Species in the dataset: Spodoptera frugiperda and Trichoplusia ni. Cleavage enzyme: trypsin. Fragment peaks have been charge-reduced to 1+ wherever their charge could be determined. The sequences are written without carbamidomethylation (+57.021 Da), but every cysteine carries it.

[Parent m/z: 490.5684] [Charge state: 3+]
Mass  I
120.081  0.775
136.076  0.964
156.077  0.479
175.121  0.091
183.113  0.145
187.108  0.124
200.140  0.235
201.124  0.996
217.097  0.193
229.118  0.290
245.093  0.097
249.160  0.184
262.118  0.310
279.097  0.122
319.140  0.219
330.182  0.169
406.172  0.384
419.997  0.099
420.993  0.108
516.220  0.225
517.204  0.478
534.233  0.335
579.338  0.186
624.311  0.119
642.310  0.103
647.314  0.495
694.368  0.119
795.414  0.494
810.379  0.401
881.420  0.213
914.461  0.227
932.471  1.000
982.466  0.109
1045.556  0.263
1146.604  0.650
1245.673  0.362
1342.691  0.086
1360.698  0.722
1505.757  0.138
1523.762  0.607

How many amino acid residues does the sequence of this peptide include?
Residue count: 13.

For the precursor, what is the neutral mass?
Result 1468.683 Da; calc: (m/z − 1.00728) × 3.

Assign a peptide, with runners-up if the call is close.
1. DLASTTAYLQSYH, probability 0.99

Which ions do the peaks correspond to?
136.076 is Y immonium; 156.077 is y1; 201.124 is a2; 229.118 is b2; 319.140 is y2; 406.172 is y3; 516.220 is y4-H2O; 517.204 is y4-NH3; 534.233 is y4; 642.310 is b7-H2O; 647.314 is y5; 810.379 is y6; 881.420 is y7; 982.466 is y8